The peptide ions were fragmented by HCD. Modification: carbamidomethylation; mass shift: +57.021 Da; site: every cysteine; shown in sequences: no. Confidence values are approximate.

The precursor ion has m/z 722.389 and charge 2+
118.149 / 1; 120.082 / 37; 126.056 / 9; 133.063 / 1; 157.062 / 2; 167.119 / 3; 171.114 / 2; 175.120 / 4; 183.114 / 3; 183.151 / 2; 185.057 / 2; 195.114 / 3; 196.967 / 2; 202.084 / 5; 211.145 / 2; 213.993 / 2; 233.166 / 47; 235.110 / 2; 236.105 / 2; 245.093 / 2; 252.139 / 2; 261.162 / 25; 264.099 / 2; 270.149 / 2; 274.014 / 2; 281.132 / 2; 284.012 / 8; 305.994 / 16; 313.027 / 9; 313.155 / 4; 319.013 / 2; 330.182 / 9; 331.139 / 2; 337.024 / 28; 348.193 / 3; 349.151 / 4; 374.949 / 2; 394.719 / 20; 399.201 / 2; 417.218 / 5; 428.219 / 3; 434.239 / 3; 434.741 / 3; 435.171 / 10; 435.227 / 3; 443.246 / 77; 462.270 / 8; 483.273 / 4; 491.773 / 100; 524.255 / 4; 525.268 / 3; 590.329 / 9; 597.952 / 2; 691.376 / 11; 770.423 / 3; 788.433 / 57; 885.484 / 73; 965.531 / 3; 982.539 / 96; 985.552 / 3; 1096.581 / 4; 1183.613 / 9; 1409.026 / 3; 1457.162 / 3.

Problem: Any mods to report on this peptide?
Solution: No reportable modification.

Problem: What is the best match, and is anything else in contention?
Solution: {"LFSNPPPTQTSVR": 0.99}

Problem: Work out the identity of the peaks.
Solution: {"120.08": "immonium F", "167.12": "int(PP-CO)", "175.12": "y1", "195.11": "int(PP)", "202.08": "int(SN)", "233.17": "a2", "235.11": "int(FS)", "261.16": "b2", "330.18": "b3-H2O", "331.14": "int(FSN-H2O)", "348.19": "b3", "349.15": "int(FSN)", "394.72": "y7 2+", "428.22": "int(PTQT)", "434.24": "y8-H2O 2+", "434.74": "y8-H2O 2+ iso1", "443.25": "y8 2+", "462.27": "y4", "491.77": "y9 2+", "525.27": "int(PPTQT)", "590.33": "y5", "691.38": "y6", "770.42": "y7-H2O", "788.43": "y7", "885.48": "y8", "982.54": "y9", "1096.58": "y10", "1183.61": "y11"}

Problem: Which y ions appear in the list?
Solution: y1, y4, y5, y6, y7, y8, y9, y10 and y11.

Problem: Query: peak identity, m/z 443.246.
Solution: At m/z 443.246 the ion is y8 2+, which denotes the last 8 residues (PPTQTSVR), charge 2+.

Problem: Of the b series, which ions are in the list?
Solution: b2 and b3.

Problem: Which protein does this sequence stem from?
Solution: UBX domain-containing protein 4 (UBXN4, Q92575), residues 433 to 445.